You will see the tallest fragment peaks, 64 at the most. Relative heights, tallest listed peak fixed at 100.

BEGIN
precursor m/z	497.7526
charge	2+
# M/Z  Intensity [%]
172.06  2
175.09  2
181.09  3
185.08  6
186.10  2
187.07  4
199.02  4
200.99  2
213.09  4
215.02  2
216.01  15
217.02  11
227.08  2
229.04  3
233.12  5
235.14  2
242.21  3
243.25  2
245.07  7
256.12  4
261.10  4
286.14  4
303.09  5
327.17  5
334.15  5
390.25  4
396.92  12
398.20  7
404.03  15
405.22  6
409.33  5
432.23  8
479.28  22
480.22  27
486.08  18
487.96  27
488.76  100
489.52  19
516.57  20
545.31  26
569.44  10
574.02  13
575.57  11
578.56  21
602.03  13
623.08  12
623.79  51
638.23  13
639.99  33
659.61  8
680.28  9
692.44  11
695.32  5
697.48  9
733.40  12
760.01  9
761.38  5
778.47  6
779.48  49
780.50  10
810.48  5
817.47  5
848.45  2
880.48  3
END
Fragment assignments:
488.76 → p-H2O++
779.48 → y7+
545.31 → y5+
216.01 → b2+
692.44 → y6+
780.50 → y7+ 13C
432.23 → b4-H2O+
398.20 → y4+
185.08 → y1+
810.48 → b8+
303.09 → b3+
327.17 → y3+
761.38 → y7-H2O+
199.02 → b2-NH3+
390.25 → y7++
256.12 → y2+
286.14 → b3-NH3+
Leading candidate: SQSFFAAAR(+10)
Match probability: 99%
Could also be: n/a
PTMs: a heavy SILAC label on R9
Calculated monoisotopic mass: 993.4907 Da
Precursor error: -0.1 ppm
Share of listed intensity explained: 36%
Cleavages seen: 7 of 8
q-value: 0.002
Protein's organism: Homo sapiens
Measured neutral mass: 993.491 Da
Residues the ladder does not order: S1-Q2

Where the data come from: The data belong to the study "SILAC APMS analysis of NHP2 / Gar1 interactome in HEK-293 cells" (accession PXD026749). The sample under study is from Homo sapiens. Affinity purification coupled to triple SILAC quantification was used to map the interactomes of the box H/ACA RNP core proteins NHP2 and GAR1 in human cells, to identify assembly intermediates and associated factors. GFP-tagged baits were induced for 3 h in stable cell lines, and GFP-Trap immunoprecipitates from differently labelled control and bait cells were pooled and analysed together. Recorded for this sample: strain: HEK293 Flp-In T-REx; material: GFP-Trap immunoprecipitate from whole-cell extract; treatment: doxycycline induction of GFP-tagged bait; time: 3 h induction; extract: SDS-PAGE gel slices, in-gel trypsin digest; mixed silac conditions: parental control cells (light), GFP-NHP2 (medium), GFP-GAR1 (heavy). Digestion of the proteins employed trypsin. The instrument in this experiment was LTQ Orbitrap Elite. Fragments were measured at unit resolution, so match them within 0.5 m/z.